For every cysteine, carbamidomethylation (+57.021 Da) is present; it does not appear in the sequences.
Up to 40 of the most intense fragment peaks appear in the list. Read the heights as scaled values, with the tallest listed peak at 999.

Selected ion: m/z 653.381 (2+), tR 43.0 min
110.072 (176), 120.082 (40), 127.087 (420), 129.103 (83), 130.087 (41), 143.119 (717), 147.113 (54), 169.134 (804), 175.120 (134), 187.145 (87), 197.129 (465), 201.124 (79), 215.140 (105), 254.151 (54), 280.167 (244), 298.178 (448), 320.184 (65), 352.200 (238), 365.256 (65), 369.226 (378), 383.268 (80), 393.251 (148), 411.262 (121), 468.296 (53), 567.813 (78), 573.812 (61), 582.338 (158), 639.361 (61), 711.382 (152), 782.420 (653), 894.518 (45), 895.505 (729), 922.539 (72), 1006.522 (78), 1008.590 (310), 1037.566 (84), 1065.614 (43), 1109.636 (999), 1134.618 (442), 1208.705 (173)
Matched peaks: 175.120: y1, 369.226: y3, 468.296: y4, 582.338: y5, 711.382: y6, 782.420: y7, 895.505: y8, 1008.590: y9, 1109.636: y10, 1208.705: y11, 197.129: b2, 298.178: b3, 411.262: b4, 352.200: y3-NH3, 280.167: b3-H2O, 393.251: b4-H2O, 169.134: a2, 383.268: a4, 187.145: internal TI-CO, 201.124: internal VT, 215.140: internal TI
Peptide: PVTILAENVPPR, firm
Modified residues: none
Bond coverage: 10 of 11
Protein: Titin (TTN, Q8WZ42)
Protein positions: 20210-20221
Measured neutral mass: 1304.747 Da

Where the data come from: Source organism: Homo sapiens. Sample conditions: clinical group: histologically normal; time: adult; material: heart; extract: basic reversed-phase peptide fractionation; method: basic reversed-phase fractionation, LTQ Orbitrap Velos; fraction: 23. Fragmentation technique: HCD.